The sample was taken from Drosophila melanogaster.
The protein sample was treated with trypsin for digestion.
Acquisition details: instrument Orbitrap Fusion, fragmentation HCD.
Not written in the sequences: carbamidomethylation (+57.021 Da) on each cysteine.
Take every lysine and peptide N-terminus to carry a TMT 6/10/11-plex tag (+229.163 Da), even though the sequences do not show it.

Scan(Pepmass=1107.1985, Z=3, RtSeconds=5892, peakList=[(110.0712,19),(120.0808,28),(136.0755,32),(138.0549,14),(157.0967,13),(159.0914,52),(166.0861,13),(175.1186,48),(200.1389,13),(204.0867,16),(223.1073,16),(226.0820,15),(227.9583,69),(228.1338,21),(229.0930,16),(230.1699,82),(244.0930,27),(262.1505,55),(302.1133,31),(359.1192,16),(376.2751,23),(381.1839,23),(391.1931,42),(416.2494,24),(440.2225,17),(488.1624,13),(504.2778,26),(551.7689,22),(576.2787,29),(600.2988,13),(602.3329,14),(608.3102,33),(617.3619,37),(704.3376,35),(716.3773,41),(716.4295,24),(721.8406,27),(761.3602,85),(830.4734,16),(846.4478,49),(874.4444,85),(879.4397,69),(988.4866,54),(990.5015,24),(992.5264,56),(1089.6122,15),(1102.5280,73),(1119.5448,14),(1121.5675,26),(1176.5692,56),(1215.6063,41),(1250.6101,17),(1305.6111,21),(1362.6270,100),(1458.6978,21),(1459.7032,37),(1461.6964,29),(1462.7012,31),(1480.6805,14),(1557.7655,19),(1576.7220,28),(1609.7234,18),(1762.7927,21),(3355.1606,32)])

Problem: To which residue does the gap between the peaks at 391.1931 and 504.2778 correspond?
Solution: A gap of 113.0847 fits leucine or isoleucine (L/I), residue mass 113.0841.

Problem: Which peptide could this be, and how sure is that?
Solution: WCQGINNLQDVWDVGEGECNVLLESR, 0.99

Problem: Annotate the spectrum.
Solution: 157.0967 -> VG internal, 159.0914 -> W immonium, 175.1186 -> y1, 200.1389 -> IN-CO internal, 228.1338 -> IN internal, 229.0930 -> NN internal, 230.1699 -> intact tag, 244.0930 -> QD internal, 262.1505 -> y2, 302.1133 -> WD internal, 391.1931 -> y3, 416.2494 -> b1, 504.2778 -> y4, 576.2787 -> b2, 617.3619 -> y5, 704.3376 -> b3, 716.4295 -> y6, 761.3602 -> b4, 830.4734 -> y7, 846.4478 -> a5, 874.4444 -> b5, 988.4866 -> b6, 990.5015 -> y8, 1102.5280 -> b7, 1119.5448 -> y9, 1176.5692 -> y10, 1215.6063 -> b8, 1305.6111 -> y11, 1362.6270 -> y12, 1458.6978 -> b10, 1459.7032 -> b10 iso1, 1461.6964 -> y13, 1462.7012 -> y13 iso1, 1557.7655 -> b11, 1576.7220 -> y14, 1762.7927 -> y15

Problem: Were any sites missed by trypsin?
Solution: Count: 0.